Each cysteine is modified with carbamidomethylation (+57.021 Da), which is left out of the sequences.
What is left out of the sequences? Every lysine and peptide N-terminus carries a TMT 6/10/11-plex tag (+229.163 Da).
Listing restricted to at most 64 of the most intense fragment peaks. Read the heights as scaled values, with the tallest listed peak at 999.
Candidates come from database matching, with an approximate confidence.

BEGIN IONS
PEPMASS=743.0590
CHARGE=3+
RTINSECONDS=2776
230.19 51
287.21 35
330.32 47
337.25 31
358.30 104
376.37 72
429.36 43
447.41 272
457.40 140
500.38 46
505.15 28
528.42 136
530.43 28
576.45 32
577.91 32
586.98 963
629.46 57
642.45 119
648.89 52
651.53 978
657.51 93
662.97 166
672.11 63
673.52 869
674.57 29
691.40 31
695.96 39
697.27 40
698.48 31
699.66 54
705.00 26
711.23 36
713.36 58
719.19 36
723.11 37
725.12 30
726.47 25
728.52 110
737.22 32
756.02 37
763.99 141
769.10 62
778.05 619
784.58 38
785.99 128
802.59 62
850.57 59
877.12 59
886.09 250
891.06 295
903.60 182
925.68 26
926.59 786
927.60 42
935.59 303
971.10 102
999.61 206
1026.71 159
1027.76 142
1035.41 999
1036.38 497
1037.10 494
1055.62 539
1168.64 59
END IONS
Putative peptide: GAVAEDGDE[Dehydrated]LRTEPEAK - weak, 45%; else GAVAEDGD[Dehydrated]ELRTEPEAK - very weak, 35%
Neutral mass: 2226.155 Da
Assigned peaks (top candidate):
m/z 287.21: b1
m/z 330.32: a2
m/z 337.25: y4^2+
m/z 358.30: b2
m/z 376.37: y1
m/z 447.41: y2
m/z 457.40: b3
m/z 500.38: a4
m/z 528.42: b4
m/z 530.43: y7^2+
m/z 576.45: y3
m/z 586.98: y8^2+
m/z 629.46: a5
m/z 642.45: y9^2+
m/z 657.51: b5
m/z 662.97: b11^2+
m/z 673.52: y4
m/z 674.57: y4 iso1
m/z 713.36: b12^2+
m/z 728.52: y11^2+
m/z 778.05: b13^2+
m/z 784.58: y5-18
m/z 785.99: y12^2+
m/z 802.59: y5
m/z 850.57: y13^2+
m/z 886.09: y14^2+
m/z 891.06: b15^2+
m/z 903.60: y6
m/z 926.59: b16^2+
m/z 935.59: y15^2+
m/z 971.10: y16^2+
m/z 1055.62: b9
m/z 1168.64: b10

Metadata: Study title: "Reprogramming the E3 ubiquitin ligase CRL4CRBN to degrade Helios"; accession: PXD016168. The biological material was derived from Homo sapiens. Sample details: run type: fraction series; strain: Jurkat; material: cells; health: T-cell acute lymphoblastic leukemia cell line; time: 4 hours; tmt channels: vehicle (DMSO) x3, ALV1 1 µM, ALV2 1 µM; fraction: 21. Protease used: trypsin. Mass spectrometer Orbitrap Fusion Lumos, fragmentation CID. MS2 resolution: low (0.5 m/z tolerance).